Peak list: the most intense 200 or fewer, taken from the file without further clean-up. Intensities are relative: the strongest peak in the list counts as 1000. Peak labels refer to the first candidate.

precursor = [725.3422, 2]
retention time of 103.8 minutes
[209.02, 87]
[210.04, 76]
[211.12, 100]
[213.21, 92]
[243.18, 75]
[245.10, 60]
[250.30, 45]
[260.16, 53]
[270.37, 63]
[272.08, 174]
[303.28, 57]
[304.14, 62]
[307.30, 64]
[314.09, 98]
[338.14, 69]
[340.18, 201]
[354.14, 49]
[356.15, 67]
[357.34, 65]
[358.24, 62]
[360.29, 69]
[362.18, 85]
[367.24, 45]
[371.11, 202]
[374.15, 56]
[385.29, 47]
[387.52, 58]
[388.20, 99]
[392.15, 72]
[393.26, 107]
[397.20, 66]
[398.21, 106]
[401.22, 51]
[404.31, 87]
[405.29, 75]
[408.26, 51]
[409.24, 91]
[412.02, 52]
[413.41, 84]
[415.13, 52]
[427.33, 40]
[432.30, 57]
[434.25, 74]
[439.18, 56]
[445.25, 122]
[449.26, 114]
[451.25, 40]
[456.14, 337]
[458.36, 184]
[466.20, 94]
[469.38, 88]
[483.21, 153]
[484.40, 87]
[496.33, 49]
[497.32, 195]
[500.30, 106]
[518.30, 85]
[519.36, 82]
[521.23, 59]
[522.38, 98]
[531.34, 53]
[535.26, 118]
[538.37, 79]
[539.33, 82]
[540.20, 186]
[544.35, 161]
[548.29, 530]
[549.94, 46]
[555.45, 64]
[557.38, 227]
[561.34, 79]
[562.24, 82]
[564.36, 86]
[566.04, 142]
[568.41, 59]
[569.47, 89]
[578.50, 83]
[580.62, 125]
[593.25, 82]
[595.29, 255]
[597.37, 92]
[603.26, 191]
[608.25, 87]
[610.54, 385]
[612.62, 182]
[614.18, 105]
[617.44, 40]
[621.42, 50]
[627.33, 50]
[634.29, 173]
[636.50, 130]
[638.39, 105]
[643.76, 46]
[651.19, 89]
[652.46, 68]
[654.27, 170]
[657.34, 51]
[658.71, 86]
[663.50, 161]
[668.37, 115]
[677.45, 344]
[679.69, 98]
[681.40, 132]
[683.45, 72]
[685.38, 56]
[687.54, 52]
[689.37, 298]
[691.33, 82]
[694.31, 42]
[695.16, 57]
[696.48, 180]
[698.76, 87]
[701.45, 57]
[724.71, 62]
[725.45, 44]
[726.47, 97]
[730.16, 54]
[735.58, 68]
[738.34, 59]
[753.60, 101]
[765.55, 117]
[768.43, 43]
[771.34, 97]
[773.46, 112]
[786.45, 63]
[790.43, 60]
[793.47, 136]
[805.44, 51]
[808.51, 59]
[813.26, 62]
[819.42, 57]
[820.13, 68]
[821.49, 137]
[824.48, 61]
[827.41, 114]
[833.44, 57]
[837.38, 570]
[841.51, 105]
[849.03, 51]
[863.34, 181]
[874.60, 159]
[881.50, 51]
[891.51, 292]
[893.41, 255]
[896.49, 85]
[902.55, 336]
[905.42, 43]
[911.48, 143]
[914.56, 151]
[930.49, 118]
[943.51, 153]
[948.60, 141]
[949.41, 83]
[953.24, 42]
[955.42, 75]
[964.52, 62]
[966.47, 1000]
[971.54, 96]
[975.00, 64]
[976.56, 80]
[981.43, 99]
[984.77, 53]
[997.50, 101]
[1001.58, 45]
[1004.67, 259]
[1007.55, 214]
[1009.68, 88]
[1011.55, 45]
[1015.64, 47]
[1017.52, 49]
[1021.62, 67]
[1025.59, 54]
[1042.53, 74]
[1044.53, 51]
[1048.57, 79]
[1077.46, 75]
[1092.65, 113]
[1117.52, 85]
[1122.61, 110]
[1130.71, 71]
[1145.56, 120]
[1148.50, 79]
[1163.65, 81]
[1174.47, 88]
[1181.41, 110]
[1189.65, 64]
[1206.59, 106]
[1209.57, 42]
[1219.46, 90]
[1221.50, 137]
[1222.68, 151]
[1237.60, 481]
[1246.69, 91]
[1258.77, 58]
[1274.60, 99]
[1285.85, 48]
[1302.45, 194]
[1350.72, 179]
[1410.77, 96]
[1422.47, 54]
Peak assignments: b2 at 213.21, y2 at 304.14, b4-H2O at 367.24, b4 at 385.29, y3-NH3 at 434.25, y3 at 451.25, b5-H2O at 466.20, y4-NH3 at 531.34, y4 at 548.29, b6-H2O at 595.29, y10-H2O²⁺ at 610.54, y5 at 677.45, b7 at 773.46, y6-H2O at 819.42, y6 at 837.38, b8 at 902.55, y7 at 966.47, b9-H2O at 981.43, y9 at 1122.61, y10 at 1237.60, y11 at 1350.72
Putative IDs: {"VIDGVEC[Carbamidomethyl]EPFER": "firm, 99%"}
Modifications: carbamidomethylation on C7 | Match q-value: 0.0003 | Precursor neutral mass: 1448.670 Da

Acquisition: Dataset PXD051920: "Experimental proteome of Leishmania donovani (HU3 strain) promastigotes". The material is from Leishmania donovani. Mid-log promastigotes lysed in SDS/urea buffer; S-Trap trypsin digestion or short-run SDS-PAGE in-gel digestion with trypsin or chymotrypsin; C18 desalting; nanoLC (180 min gradient, C18) on LTQ-Orbitrap Velos Pro, top-20 DDA with dynamic exclusion. The sample: strain: HU3; material: promastigote cells; time: mid-logarithmic growth phase; medium: RPMI with 10% fetal bovine serum and hemin. Digested with trypsin. Instrument for these spectra: LTQ Orbitrap Velos. The fragment scans are low resolution (about ±0.5 m/z).